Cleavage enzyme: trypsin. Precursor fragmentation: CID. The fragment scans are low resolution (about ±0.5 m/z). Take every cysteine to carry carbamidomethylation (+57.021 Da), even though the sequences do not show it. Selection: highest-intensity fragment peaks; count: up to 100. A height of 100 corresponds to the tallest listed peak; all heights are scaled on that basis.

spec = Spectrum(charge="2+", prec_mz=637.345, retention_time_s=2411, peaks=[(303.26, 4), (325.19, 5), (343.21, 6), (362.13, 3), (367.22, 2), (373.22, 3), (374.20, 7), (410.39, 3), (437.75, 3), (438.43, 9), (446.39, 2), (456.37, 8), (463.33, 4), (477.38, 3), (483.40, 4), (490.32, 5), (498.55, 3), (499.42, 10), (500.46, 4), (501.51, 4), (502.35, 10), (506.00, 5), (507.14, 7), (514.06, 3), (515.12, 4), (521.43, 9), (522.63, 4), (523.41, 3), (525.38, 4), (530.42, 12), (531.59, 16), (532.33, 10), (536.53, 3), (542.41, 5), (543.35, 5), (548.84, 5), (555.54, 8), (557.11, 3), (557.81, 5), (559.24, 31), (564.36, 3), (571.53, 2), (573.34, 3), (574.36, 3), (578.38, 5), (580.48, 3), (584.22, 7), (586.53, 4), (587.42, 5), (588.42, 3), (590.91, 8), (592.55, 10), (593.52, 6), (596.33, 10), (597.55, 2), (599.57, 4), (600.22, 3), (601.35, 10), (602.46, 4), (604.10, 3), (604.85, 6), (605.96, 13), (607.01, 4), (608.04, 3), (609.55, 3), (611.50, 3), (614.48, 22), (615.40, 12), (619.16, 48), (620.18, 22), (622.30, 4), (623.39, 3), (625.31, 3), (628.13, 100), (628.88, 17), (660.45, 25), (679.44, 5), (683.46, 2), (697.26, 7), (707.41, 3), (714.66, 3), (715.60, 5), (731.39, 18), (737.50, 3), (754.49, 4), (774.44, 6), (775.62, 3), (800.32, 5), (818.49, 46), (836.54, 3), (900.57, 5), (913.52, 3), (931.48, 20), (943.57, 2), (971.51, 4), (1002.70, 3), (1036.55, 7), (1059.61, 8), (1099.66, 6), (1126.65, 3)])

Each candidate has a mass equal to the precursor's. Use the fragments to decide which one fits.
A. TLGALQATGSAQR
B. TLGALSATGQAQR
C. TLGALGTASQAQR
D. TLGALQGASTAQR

Answer B: TLGALSATGQAQR. Series b and y, matched ions: 16 for A, 21 for B, 17 for C and 15 for D.

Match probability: 99%
Identified fragments:
303.26	y2
325.19	b4-H2O
343.21	b4
374.20	y3
438.43	b5-H2O
456.37	b5
502.35	y4
521.43	y11-H2O²⁺
525.38	b6-H2O
530.42	y11²⁺
543.35	b6
559.24	y5
596.33	b7-H2O
614.48	b7
615.40	b7+i
628.13	prec-H2O²⁺
660.45	y6
731.39	y7
754.49	b9-H2O
818.49	y8
900.57	b10
913.52	y9-H2O
931.48	y9
971.51	b11
1059.61	y11
1099.66	b12